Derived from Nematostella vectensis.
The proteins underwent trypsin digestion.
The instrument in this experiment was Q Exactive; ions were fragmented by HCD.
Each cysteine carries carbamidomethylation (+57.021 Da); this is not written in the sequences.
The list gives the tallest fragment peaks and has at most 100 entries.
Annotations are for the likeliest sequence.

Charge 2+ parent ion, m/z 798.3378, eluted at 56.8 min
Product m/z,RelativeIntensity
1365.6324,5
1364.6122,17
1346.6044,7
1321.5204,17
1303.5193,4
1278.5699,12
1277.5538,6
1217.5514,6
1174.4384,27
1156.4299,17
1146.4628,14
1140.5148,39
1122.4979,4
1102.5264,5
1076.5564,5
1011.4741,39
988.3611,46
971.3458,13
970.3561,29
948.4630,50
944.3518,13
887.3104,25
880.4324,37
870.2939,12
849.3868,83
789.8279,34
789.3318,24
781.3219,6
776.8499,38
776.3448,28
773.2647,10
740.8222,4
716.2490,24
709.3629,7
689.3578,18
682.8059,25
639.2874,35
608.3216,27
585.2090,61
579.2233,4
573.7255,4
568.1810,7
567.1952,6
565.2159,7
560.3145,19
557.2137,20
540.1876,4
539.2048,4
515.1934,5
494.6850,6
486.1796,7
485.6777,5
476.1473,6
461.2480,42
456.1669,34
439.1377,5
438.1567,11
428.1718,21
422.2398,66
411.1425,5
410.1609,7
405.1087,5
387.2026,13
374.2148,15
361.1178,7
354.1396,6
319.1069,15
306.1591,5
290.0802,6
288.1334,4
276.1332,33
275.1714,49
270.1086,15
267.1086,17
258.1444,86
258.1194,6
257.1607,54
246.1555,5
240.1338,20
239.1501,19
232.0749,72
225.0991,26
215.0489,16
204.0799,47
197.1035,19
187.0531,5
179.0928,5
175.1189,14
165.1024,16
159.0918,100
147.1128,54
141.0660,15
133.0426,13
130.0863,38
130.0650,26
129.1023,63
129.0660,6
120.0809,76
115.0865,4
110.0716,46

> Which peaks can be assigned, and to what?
{"imm H": 110.0716, "imm F": 120.0809, "y1-18": 129.1023, "y1-17": 130.0863, "a1": 133.0426, "y1": 147.1128, "imm W": 159.0918, "SH-28 internal": 197.1035, "a2": 204.0799, "SH internal": 225.0991, "b2": 232.0749, "y2-18": 257.1607, "y2-17": 258.1444, "HE internal": 267.1086, "y2": 275.1714, "FQ internal": 276.1332, "TW internal": 288.1334, "b3": 319.1069, "SHE internal": 354.1396, "y3": 422.2398, "a4": 428.1718, "b4-18": 438.1567, "b4": 456.1669, "b9-18^2": 485.6777, "b9^2": 494.6850, "a5": 557.2137, "b5-18": 567.1952, "b5": 585.2090, "y4": 608.3216, "y10^2": 639.2874, "y11^2": 682.8059, "y5": 709.3629, "b6": 716.2490, "b7": 773.2647, "parent-18^2": 789.3318, "parent-17^2": 789.8279, "b8-17": 870.2939, "y7": 880.4324, "b8": 887.3104, "b9-18": 970.3561, "b9": 988.3611, "y8": 1011.4741, "y9-18": 1122.4979, "y9": 1140.5148, "b10-18": 1156.4299, "b10": 1174.4384, "b11": 1321.5204, "y11-18": 1346.6044, "y11": 1364.6122}

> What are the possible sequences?
CASHEMGNTWFQK
Match probability: 99%
Next best: nothing close

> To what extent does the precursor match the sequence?
Referenced to the computed m/z of 798.3401, the error is -2.9 ppm.

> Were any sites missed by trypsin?
No site was missed.

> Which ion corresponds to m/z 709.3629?
The peak at m/z 709.3629 is assigned to y5, which represents the last 5 residues (TWFQK), charge 1+.